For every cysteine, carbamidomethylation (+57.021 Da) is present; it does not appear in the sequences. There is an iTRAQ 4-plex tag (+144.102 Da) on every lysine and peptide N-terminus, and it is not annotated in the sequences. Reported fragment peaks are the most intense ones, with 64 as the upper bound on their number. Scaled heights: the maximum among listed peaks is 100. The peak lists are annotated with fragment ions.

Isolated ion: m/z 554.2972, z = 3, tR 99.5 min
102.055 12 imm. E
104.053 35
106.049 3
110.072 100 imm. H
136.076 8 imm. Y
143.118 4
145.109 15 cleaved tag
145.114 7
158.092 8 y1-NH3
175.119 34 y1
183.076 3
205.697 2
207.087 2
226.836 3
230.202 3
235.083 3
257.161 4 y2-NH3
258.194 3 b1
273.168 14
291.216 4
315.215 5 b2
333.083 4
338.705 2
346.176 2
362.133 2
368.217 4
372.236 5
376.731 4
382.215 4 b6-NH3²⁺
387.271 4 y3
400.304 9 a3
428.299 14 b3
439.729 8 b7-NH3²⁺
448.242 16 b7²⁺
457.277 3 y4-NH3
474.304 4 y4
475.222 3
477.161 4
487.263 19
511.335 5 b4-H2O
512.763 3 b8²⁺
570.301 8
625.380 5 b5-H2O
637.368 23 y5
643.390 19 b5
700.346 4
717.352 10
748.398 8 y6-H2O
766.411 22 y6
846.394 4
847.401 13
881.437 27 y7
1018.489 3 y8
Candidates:
1. IGITNHDEYSLVR: near certain, 99%
Mods: only the fixed ones | Precursor mass error: -0.3 ppm | Matched intensity: 68% | Source protein: Talin-1 (Tln1, P26039) | Protein positions: 119-131 | Taxon: Mus musculus | Residues whose order the peaks leave open: T4-N5, L11-V12

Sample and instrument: The sample was sourced from Mus musculus. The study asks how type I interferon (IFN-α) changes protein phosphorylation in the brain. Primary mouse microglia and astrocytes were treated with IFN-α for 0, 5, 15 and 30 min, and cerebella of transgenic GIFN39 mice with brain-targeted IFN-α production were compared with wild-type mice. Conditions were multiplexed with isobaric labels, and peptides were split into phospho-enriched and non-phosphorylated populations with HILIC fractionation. The sample: material: primary astrocytes; extract: singly phosphorylated peptides; fraction: 2. Enzyme: trypsin. Mass spectrometer used: Q Exactive.